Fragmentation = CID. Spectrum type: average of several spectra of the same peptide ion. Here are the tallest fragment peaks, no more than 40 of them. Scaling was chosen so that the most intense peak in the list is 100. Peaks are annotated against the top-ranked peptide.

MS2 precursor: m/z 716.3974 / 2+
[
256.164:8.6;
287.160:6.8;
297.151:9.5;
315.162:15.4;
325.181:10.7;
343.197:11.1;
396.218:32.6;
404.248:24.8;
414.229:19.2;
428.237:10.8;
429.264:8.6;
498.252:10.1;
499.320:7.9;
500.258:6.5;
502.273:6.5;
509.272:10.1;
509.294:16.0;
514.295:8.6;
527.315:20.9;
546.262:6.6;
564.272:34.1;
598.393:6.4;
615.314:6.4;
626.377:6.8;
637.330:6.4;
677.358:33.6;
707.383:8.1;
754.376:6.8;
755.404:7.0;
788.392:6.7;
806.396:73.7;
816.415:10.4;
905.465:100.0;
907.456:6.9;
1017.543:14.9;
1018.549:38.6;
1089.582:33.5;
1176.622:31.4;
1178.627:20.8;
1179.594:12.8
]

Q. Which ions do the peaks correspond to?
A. 404.25 (y4), 564.27 (y5 +C(cam)), 677.36 (y6 +L), 806.40 (y7 +E), 905.47 (y8 +V), 1018.55 (y9 +I), 1089.58 (y10 +A), 1176.62 (y11 +S), 256.16 (b3 +GVV), 343.20 (b4 +S), 414.23 (b5 +A), 527.32 (b6 +I), 626.38 (b7 +V), 755.40 (b8 +E), 546.26 (y5-H2O), 788.39 (y7-H2O), 325.18 (b4-H2O), 396.22 (b5-H2O), 509.29 (b6-H2O), 499.32 (a6), 598.39 (a7), 707.38 (precursor-H2O++)

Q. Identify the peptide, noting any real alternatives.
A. GVVSAIVELC(cam)SLGK
How sure: 99%
Not ruled out: nothing close

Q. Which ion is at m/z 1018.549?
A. Assignment for m/z 1018.549: y9, i.e. the last 9 residues (IVELCSLGK), charge 1+.